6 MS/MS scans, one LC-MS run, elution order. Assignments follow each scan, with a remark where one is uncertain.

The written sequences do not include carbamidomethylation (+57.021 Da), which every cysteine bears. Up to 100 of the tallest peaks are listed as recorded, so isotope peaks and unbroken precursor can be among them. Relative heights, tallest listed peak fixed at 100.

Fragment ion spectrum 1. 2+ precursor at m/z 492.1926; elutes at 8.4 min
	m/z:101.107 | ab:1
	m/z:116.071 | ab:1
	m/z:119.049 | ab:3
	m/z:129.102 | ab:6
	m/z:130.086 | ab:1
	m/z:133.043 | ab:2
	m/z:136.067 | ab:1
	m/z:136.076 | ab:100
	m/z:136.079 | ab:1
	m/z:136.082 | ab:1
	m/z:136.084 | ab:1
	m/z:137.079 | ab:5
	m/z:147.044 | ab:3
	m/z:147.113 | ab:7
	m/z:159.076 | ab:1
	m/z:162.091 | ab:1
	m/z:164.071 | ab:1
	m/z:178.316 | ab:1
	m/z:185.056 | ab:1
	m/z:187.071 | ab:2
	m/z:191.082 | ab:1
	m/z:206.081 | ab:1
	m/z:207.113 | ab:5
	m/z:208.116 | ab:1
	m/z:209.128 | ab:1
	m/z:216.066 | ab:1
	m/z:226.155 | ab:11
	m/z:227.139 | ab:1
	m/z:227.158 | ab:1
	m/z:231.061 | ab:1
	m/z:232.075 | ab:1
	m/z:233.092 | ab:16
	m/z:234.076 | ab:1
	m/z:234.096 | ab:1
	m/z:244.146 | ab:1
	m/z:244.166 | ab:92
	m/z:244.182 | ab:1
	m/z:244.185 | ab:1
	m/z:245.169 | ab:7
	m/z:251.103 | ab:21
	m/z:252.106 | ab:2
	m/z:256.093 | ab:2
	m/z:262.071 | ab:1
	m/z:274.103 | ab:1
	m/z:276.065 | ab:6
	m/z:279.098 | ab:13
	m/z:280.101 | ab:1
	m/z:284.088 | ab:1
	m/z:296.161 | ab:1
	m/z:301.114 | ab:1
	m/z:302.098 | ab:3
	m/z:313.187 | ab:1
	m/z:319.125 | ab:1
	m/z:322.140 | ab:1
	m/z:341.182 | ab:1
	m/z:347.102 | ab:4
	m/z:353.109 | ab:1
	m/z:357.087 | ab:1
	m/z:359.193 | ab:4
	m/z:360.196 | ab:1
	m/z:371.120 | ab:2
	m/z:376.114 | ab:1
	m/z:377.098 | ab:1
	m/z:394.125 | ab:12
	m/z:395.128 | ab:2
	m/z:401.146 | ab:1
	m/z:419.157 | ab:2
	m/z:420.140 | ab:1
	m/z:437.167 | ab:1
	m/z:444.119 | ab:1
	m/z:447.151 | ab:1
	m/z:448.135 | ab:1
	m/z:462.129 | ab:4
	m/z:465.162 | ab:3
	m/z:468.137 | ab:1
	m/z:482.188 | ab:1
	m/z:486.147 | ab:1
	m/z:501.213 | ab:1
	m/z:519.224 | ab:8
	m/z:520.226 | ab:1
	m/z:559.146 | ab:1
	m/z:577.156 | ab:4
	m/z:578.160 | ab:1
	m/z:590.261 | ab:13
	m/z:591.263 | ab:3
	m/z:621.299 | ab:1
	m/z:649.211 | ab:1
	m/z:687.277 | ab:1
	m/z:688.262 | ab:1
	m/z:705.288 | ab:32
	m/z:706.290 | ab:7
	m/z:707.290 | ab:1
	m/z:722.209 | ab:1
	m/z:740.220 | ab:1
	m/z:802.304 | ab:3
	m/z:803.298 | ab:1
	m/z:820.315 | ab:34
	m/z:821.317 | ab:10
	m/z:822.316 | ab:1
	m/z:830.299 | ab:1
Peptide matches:
1) YDDACDPK (prob. 99%)
Molecular formula: C40H58N10O17S
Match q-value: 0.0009
Order not fixed by the main ion series: none
Assignments: 101.107 -> immonium K | 129.102 -> y1-H2O | 130.086 -> y1-NH3 | 133.043 -> immonium C(cam) | 136.076 -> immonium Y | 147.113 -> y1 | 159.076 -> int. DA-CO | 187.071 -> int. DA | 226.155 -> y2-H2O | 227.139 -> y2-NH3 | 227.158 -> y2-H2O isotope | 231.061 -> int. DD | 232.075 -> int. AC | 244.166 -> y2 | 245.169 -> y2 isotope | 251.103 -> a2 | 252.106 -> a2 isotope | 276.065 -> int. CD | 279.098 -> b2 | 280.101 -> b2 isotope | 302.098 -> int. DDA | 341.182 -> y3-H2O | 347.102 -> int. DAC | 359.193 -> y3 | 360.196 -> y3 isotope | 376.114 -> b3-H2O | 394.125 -> b3 | 395.128 -> b3 isotope | 437.167 -> a4 | 447.151 -> b4-H2O | 462.129 -> int. DDAC | 465.162 -> b4 | 501.213 -> y4-H2O | 519.224 -> y4 | 520.226 -> y4 isotope | 590.261 -> y5 | 591.263 -> y5 isotope | 687.277 -> y6-H2O | 688.262 -> y6-NH3 | 705.288 -> y6 | 706.290 -> y6 isotope | 707.290 -> y6 2nd isotope | 722.209 -> b6-H2O | 740.220 -> b6 | 802.304 -> y7-H2O | 820.315 -> y7 | 821.317 -> y7 isotope | 822.316 -> y7 2nd isotope

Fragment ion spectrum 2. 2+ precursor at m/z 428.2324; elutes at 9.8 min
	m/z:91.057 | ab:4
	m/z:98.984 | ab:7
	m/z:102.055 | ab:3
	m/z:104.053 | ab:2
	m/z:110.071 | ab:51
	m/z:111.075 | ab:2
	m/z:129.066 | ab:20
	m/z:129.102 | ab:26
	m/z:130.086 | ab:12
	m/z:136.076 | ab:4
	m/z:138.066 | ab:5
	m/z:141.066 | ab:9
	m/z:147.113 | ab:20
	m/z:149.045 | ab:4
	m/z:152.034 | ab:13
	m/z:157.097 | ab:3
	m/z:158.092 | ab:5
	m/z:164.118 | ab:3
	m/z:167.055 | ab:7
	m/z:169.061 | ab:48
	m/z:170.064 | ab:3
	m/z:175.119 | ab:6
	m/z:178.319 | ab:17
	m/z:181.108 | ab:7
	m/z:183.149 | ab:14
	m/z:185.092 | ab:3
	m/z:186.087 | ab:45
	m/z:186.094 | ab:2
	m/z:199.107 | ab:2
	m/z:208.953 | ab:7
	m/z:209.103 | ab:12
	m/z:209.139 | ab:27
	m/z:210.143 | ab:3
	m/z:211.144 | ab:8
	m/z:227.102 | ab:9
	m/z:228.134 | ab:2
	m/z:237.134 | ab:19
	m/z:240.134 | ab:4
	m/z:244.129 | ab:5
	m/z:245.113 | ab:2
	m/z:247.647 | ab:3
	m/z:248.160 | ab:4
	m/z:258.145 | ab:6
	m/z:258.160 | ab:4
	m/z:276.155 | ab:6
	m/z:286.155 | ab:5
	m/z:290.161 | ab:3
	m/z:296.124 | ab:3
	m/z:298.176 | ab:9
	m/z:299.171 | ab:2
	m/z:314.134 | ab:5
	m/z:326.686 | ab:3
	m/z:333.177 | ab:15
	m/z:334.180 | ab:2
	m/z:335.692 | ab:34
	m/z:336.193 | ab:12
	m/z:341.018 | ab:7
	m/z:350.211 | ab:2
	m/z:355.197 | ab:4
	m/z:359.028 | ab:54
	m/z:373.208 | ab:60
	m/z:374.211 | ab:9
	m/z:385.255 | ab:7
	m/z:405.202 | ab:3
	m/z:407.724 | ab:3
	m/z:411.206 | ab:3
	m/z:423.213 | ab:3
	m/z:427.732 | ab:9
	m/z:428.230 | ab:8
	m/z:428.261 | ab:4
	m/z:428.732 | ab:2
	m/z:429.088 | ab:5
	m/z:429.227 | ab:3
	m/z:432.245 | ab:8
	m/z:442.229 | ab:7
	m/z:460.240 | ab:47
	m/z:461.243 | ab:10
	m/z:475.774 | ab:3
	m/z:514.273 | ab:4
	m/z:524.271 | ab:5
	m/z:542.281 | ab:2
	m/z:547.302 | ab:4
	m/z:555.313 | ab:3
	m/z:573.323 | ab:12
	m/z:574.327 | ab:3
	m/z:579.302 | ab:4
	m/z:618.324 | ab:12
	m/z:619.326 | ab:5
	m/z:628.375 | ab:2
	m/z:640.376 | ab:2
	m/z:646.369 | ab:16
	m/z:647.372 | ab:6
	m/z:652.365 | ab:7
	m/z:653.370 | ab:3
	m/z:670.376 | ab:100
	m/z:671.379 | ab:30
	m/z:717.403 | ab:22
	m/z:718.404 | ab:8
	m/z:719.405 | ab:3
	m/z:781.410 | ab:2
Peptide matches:
1) HVWVGEK as its M+1 isotope (prob. 95%)
Molecular formula: C40H59N11O10
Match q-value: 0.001
Order not fixed by the main ion series: H1-V2
Assignments: 102.055 -> immonium E | 110.071 -> immonium H | 111.075 -> immonium H isotope | 129.102 -> y1-H2O | 130.086 -> y1-NH3 | 147.113 -> y1 | 209.139 -> a2 | 210.143 -> a2 isotope | 237.134 -> b2 | 258.145 -> y2-H2O | 276.155 -> y2 | 333.177 -> y3 | 334.180 -> y3 isotope | 405.202 -> b3-H2O | 423.213 -> b3 | 427.732 -> prec^2+ | 428.230 -> prec^2+ isotope | 428.732 -> prec^2+ 2nd isotope | 432.245 -> y4 | 579.302 -> b5 | 618.324 -> y5 | 619.326 -> y5 isotope

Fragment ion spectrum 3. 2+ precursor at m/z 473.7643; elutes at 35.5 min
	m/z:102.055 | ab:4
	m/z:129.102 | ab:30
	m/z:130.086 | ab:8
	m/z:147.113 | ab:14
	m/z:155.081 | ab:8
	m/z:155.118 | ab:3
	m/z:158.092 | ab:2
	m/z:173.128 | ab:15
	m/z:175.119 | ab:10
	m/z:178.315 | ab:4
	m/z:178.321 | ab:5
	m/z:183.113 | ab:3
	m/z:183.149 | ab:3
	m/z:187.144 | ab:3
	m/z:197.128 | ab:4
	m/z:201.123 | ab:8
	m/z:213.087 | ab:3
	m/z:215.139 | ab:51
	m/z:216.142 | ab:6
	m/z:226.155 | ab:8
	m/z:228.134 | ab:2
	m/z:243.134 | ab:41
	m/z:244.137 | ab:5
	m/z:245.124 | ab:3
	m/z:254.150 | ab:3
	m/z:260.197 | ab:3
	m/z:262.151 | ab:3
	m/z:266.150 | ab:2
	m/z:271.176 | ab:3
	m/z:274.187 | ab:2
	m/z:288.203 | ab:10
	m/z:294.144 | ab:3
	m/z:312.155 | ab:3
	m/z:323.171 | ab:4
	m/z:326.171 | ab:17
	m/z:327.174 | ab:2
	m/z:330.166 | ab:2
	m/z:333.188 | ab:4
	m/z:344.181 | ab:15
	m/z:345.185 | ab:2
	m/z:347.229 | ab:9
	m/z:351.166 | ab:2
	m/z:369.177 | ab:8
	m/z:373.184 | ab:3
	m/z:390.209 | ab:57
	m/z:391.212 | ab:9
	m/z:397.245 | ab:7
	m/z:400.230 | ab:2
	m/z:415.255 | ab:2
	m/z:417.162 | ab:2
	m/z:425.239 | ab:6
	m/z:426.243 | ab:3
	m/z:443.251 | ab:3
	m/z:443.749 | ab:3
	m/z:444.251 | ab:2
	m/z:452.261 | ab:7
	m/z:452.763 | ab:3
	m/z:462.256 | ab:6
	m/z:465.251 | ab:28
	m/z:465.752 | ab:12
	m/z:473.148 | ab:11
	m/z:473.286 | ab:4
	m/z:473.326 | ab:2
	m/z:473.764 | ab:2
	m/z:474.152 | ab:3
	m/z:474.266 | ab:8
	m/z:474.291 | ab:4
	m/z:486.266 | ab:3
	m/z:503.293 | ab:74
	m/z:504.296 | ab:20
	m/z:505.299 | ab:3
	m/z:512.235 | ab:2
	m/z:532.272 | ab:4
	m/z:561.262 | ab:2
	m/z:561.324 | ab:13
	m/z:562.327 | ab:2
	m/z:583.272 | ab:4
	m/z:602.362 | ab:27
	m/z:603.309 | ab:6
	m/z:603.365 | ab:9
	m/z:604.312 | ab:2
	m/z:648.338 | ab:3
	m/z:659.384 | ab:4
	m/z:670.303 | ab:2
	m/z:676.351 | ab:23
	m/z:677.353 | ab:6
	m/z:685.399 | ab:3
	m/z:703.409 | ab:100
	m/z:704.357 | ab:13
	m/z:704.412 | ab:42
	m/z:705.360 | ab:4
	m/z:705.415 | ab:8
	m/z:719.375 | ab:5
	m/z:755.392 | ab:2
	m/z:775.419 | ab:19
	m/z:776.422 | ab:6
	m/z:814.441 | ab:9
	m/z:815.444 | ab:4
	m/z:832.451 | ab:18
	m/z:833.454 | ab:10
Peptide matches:
1) [+43.0058]-KVDVDSLK (prob. 85%)
Molecular formula: C40H71N11O15
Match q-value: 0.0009
Order not fixed by the main ion series: none
Assignments: 129.102 -> y1-H2O | 130.086 -> y1-NH3 | 147.113 -> y1 | 254.150 -> b2-NH3 | 260.197 -> y2 | 271.176 -> b2 | 330.166 -> y6-NH3^2+ | 347.229 -> y3 | 369.177 -> b3-NH3 | 462.256 -> y4 | 465.251 -> prec-NH3^2+ | 465.752 -> prec-NH3^2+ isotope | 473.764 -> prec^2+ | 561.324 -> y5 | 562.327 -> y5 isotope | 583.272 -> b5-NH3 | 670.303 -> b6-NH3 | 676.351 -> y6 | 677.353 -> y6 isotope | 775.419 -> y7 | 776.422 -> y7 isotope

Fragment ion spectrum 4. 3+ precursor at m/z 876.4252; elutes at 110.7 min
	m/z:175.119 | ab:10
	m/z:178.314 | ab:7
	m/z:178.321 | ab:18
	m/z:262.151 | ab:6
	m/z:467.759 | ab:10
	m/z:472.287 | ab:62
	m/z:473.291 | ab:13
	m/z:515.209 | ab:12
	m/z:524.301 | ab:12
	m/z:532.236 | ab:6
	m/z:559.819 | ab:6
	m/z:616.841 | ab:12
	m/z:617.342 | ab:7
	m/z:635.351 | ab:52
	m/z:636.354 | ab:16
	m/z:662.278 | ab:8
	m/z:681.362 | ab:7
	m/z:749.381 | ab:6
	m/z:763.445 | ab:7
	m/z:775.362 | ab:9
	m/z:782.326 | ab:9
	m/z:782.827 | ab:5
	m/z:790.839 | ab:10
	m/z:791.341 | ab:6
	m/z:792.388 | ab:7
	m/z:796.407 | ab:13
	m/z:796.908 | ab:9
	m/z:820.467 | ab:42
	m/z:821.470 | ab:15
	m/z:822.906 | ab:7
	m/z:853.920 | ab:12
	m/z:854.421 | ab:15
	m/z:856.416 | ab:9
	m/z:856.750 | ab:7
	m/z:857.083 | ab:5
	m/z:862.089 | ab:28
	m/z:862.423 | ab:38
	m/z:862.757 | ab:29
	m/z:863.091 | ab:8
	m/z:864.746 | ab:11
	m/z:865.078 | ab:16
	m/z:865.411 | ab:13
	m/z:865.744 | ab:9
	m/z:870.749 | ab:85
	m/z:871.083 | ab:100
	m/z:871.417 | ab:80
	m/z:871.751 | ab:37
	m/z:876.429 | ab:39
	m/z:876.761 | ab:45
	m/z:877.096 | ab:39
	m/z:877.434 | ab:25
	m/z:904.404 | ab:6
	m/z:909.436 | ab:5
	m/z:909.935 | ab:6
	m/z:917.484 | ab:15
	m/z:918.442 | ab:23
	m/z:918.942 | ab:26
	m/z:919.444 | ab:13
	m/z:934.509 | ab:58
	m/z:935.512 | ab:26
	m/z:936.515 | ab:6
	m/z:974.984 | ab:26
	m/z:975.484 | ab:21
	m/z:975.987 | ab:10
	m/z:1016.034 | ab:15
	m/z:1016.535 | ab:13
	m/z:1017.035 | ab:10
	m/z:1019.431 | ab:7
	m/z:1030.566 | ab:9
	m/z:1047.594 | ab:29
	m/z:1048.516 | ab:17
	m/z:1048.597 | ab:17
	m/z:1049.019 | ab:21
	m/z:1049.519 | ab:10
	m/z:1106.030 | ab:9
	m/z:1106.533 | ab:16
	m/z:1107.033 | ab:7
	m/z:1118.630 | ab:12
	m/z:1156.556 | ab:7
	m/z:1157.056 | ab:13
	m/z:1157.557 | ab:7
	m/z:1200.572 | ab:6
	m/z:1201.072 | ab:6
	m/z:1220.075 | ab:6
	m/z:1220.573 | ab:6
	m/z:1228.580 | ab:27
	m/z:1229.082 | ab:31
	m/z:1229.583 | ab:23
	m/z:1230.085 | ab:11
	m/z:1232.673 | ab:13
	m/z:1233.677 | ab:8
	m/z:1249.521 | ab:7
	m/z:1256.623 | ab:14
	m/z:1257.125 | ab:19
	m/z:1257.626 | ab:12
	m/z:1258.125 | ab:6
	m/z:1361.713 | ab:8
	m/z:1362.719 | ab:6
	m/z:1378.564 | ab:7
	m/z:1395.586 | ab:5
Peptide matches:
1) [+43.0058]-KGSTDFIEDTEENALNGKYPLSR (prob. 90%)
Molecular formula: C112H175N31O42
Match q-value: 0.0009
Order not fixed by the main ion series: G2-S3, T10-E11, P20-L21
Assignments: 175.119 -> y1 | 262.151 -> y2 | 467.759 -> y8^2+ | 472.287 -> y4 | 473.291 -> y4 isotope | 515.209 -> b5-NH3 | 524.301 -> y9^2+ | 532.236 -> b5 | 559.819 -> y10^2+ | 616.841 -> y11^2+ | 617.342 -> y11^2+ isotope | 635.351 -> y5 | 636.354 -> y5 isotope | 662.278 -> b6-NH3 | 681.362 -> y12^2+ | 763.445 -> y6 | 775.362 -> b7-NH3 | 782.326 -> b14-NH3^2+ | 782.827 -> b14-NH3^2+ isotope | 790.839 -> b14^2+ | 791.341 -> b14^2+ isotope | 792.388 -> b7 | 796.407 -> y14^2+ | 796.908 -> y14^2+ isotope | 820.467 -> y7 | 821.470 -> y7 isotope | 853.920 -> y15^2+ | 854.421 -> y15^2+ isotope | 870.749 -> prec-NH3^3+ | 871.083 -> prec-NH3^3+ isotope | 871.417 -> prec-NH3^3+ 2nd isotope | 871.751 -> prec-NH3^3+ 3rd isotope | 876.429 -> prec^3+ | 876.761 -> prec^3+ isotope | 877.096 -> prec^3+ 2nd isotope | 877.434 -> prec^3+ 3rd isotope | 904.404 -> b16^2+ | 909.436 -> y16-H2O^2+ | 909.935 -> y16-H2O^2+ isotope | 917.484 -> y8-NH3 | 918.442 -> y16^2+ | 918.942 -> y16^2+ isotope | 919.444 -> y16^2+ 2nd isotope | 934.509 -> y8 | 935.512 -> y8 isotope | 936.515 -> y8 2nd isotope | 974.984 -> y17^2+ | 975.484 -> y17^2+ isotope | 975.987 -> y17^2+ 2nd isotope | 1019.431 -> b9-NH3 | 1030.566 -> y9-NH3 | 1047.594 -> y9 | 1048.516 -> y18^2+ | 1048.597 -> y9 isotope | 1049.019 -> y18^2+ isotope | 1049.519 -> y18^2+ 2nd isotope | 1106.030 -> y19^2+ | 1106.533 -> y19^2+ isotope | 1107.033 -> y19^2+ 2nd isotope | 1118.630 -> y10 | 1156.556 -> y20^2+ | 1157.056 -> y20^2+ isotope | 1157.557 -> y20^2+ 2nd isotope | 1220.075 -> y22-NH3^2+ | 1220.573 -> y22-NH3^2+ isotope | 1228.580 -> y22^2+ | 1229.082 -> y22^2+ isotope | 1229.583 -> y22^2+ 2nd isotope | 1230.085 -> y22^2+ 3rd isotope | 1232.673 -> y11 | 1233.677 -> y11 isotope | 1249.521 -> b11-NH3 | 1361.713 -> y12 | 1362.719 -> y12 isotope | 1378.564 -> b12-NH3 | 1395.586 -> b12

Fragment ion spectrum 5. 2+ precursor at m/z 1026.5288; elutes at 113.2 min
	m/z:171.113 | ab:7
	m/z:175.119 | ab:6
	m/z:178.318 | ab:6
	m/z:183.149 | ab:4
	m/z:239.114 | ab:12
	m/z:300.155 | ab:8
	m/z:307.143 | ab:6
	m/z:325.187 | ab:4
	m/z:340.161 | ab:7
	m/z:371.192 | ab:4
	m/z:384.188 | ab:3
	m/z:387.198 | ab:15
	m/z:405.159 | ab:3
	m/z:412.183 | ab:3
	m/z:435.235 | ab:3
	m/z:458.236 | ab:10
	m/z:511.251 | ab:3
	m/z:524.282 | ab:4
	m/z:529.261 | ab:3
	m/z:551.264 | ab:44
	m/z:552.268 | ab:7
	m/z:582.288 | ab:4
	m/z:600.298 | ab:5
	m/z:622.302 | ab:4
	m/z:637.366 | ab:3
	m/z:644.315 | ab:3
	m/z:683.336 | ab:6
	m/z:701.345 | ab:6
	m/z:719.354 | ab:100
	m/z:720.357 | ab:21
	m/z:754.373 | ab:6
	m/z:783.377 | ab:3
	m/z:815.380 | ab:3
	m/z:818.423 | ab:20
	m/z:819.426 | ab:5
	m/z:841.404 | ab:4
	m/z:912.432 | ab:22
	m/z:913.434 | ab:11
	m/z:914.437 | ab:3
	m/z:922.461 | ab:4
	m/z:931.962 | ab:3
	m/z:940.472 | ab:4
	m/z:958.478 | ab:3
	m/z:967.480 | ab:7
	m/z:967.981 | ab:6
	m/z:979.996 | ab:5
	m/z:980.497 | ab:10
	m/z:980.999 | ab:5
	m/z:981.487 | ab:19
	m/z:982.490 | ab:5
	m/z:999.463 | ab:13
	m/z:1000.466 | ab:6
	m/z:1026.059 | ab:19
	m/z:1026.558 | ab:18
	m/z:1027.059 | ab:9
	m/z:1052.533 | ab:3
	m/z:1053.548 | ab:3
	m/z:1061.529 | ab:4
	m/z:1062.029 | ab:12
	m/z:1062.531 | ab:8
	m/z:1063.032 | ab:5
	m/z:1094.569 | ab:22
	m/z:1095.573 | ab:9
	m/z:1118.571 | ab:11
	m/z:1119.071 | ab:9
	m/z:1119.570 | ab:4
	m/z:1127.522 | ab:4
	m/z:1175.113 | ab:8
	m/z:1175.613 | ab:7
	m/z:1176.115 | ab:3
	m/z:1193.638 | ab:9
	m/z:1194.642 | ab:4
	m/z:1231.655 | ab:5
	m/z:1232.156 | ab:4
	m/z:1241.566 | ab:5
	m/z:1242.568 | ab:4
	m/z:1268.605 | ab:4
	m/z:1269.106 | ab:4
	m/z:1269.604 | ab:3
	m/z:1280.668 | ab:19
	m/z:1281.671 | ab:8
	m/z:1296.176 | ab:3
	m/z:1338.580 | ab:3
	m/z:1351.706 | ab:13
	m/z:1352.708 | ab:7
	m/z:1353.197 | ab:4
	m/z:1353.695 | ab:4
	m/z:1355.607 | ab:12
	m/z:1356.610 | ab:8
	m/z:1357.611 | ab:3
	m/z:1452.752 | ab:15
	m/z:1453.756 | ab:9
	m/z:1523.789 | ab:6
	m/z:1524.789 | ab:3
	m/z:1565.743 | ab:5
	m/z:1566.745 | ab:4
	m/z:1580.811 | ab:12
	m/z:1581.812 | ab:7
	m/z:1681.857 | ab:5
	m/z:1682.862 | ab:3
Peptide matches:
1) AVEATGATASVIYVPAPFCK (prob. 99%)
Molecular formula: C93H146N22O28S
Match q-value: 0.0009
Order not fixed by the main ion series: A1-V2, P17-F18, C19-K20
Assignments: 171.113 -> b2 | 300.155 -> b3 | 307.143 -> y2 | 371.192 -> b4 | 405.159 -> int. PFC | 511.251 -> b6-H2O | 529.261 -> b6 | 551.264 -> y4 | 552.268 -> y4 isotope | 582.288 -> b7-H2O | 600.298 -> b7 | 622.302 -> y5 | 683.336 -> b8-H2O | 701.345 -> b8 | 719.354 -> y6 | 720.357 -> y6 isotope | 754.373 -> b9-H2O | 818.423 -> y7 | 819.426 -> y7 isotope | 841.404 -> b10-H2O | 940.472 -> b11-H2O | 958.478 -> b11 | 981.487 -> y8 | 982.490 -> y8 isotope | 1053.548 -> b12-H2O | 1094.569 -> y9 | 1095.573 -> y9 isotope | 1193.638 -> y10 | 1194.642 -> y10 isotope | 1280.668 -> y11 | 1281.671 -> y11 isotope | 1351.706 -> y12 | 1352.708 -> y12 isotope | 1452.752 -> y13 | 1453.756 -> y13 isotope | 1523.789 -> y14 | 1524.789 -> y14 isotope | 1580.811 -> y15 | 1581.812 -> y15 isotope | 1681.857 -> y16 | 1682.862 -> y16 isotope

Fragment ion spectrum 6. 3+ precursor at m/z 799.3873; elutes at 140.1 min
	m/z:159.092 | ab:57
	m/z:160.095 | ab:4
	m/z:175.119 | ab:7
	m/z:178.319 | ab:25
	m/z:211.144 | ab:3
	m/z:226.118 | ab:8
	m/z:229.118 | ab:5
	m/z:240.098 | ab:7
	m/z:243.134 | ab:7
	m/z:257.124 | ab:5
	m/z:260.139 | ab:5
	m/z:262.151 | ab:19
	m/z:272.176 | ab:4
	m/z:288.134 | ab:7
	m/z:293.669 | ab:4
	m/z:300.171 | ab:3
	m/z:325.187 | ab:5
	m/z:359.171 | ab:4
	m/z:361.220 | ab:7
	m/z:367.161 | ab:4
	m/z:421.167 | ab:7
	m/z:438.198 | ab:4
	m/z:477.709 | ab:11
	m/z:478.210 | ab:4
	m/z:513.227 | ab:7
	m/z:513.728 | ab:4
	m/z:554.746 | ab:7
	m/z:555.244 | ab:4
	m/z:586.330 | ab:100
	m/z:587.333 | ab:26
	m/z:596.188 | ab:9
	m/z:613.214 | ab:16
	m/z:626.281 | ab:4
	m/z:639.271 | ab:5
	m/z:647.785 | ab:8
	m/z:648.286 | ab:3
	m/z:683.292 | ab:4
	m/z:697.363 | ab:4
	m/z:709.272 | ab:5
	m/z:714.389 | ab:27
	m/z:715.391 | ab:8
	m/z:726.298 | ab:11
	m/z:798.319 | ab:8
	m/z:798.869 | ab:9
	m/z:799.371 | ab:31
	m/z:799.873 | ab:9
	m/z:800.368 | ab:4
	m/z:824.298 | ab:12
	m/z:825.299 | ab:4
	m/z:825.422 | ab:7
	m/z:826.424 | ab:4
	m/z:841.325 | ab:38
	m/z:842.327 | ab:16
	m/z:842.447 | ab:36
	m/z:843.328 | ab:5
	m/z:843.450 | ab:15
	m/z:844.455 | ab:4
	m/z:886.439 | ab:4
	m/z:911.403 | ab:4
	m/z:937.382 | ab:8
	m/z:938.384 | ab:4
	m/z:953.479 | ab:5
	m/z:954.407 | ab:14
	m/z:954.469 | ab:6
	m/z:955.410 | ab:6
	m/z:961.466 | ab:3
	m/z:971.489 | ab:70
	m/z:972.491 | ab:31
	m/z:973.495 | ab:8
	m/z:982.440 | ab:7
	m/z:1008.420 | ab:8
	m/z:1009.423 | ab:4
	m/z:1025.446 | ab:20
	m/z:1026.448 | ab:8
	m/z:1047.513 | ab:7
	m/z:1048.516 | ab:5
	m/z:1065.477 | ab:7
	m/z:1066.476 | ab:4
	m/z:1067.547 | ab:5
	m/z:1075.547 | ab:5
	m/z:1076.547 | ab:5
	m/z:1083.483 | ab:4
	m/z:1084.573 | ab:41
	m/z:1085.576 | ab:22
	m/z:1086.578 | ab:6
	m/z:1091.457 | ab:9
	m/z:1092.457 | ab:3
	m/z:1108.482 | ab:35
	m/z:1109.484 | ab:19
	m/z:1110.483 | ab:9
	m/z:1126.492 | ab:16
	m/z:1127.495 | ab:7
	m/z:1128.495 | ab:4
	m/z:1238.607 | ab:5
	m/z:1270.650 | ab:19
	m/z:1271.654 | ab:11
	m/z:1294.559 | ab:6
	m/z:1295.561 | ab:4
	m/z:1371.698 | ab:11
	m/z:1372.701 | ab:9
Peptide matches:
1) [+43.0058]-HCSNALDLATWLEQQPQVSR (prob. 75%)
Assignments: 159.092 -> immonium W | 160.095 -> immonium W isotope | 175.119 -> y1 | 226.118 -> int. QP | 229.118 -> int. LD | 243.134 -> int. LE | 257.124 -> int. QQ | 260.139 -> int. TW-CO | 262.151 -> y2 | 272.176 -> int. WL-CO | 288.134 -> int. TW | 293.669 -> y5^2+ | 300.171 -> int. WL | 325.187 -> int. PQV | 359.171 -> int. ATW | 361.220 -> y3 | 421.167 -> b7^2+ | 477.709 -> b8^2+ | 478.210 -> b8^2+ isotope | 513.227 -> b9^2+ | 513.728 -> b9^2+ isotope | 554.746 -> b10-H2O^2+ | 555.244 -> b10-H2O^2+ isotope | 586.330 -> y5 | 587.333 -> y5 isotope | 596.188 -> b5-NH3 | 613.214 -> b5 | 647.785 -> b11-H2O^2+ | 648.286 -> b11-H2O^2+ isotope | 697.363 -> y6-NH3 | 709.272 -> b6-NH3 | 714.389 -> y6 | 715.391 -> y6 isotope | 726.298 -> b6 | 824.298 -> b7-NH3 | 825.299 -> b7-NH3 isotope | 825.422 -> y7-NH3 | 826.424 -> y7-NH3 isotope | 841.325 -> b7 | 842.327 -> b7 isotope | 842.447 -> y7 | 843.328 -> b7 2nd isotope | 843.450 -> y7 isotope | 844.455 -> y7 2nd isotope | 937.382 -> b8-NH3 | 938.384 -> b8-NH3 isotope | 953.479 -> y8-H2O | 954.407 -> b8 | 954.469 -> y8-NH3 | 955.410 -> b8 isotope | 971.489 -> y8 | 972.491 -> y8 isotope | 973.495 -> y8 2nd isotope | 1008.420 -> b9-NH3 | 1009.423 -> b9-NH3 isotope | 1025.446 -> b9 | 1026.448 -> b9 isotope | 1067.547 -> y9-NH3 | 1084.573 -> y9 | 1085.576 -> y9 isotope | 1086.578 -> y9 2nd isotope | 1108.482 -> b10-H2O | 1109.484 -> b10-H2O isotope | 1110.483 -> b10-H2O 2nd isotope | 1126.492 -> b10 | 1127.495 -> b10 isotope | 1128.495 -> b10 2nd isotope | 1270.650 -> y10 | 1271.654 -> y10 isotope | 1294.559 -> b11-H2O | 1295.561 -> b11-H2O isotope | 1371.698 -> y11 | 1372.701 -> y11 isotope

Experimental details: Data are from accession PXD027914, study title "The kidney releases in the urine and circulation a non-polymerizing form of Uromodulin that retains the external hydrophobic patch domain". Sample details: organism: Homo sapiens; method: Orbitrap Fusion Lumos, trypsin digest, EThcD. The sample was digested using trypsin. How were the ions fragmented? By HCD.